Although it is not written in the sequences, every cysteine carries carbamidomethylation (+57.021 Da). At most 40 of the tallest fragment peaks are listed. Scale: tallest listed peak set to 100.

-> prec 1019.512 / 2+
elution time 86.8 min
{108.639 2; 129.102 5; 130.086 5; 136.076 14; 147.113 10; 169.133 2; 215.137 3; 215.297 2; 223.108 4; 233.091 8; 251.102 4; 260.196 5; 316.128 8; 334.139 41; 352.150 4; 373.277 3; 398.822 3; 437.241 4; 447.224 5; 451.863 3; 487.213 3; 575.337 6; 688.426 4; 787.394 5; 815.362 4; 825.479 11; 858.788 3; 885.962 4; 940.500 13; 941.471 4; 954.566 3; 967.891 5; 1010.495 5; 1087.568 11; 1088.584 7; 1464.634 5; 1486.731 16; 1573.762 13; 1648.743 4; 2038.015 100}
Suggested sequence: YSTLSGDNLFDHLSDIIK - 99%
Mods: none; Formula: C91H140N22O31; Intensity explained: 84%; Cleavages seen: 12 of 17; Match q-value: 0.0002; Observed mass: 2037.009 Da
Peak identities: 129.10 -> y1-H2O, 130.09 -> y1-NH3, 136.08 -> Imm-Y, 147.11 -> y1, 215.14 -> int(TL), 223.11 -> a2, 233.09 -> b2-H2O, 251.10 -> b2, 260.20 -> y2, 334.14 -> b3-H2O, 352.15 -> b3, 373.28 -> y3, 447.22 -> b4-H2O, 575.34 -> y5, 688.43 -> y6, 787.39 -> y14^2, 825.48 -> y7, 885.96 -> y16-NH3^2, 940.50 -> y8, 1010.50 -> prec-H2O^2, 1087.57 -> y9, 1486.73 -> y13, 1573.76 -> y14, 1648.74 -> b15-NH3, 2038.02 -> prec

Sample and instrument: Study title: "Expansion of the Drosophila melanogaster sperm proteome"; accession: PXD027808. Species: Drosophila melanogaster. Proteomic analysis of sperm isolated from seminal vesicles of Drosophila melanogaster males to expand the sperm proteome. Sperm came from 7-day-old virgin and mated males, about 300 males pooled per replicate, with two biological replicates per condition planned. Protease used: trypsin. Source instrument: Q Exactive.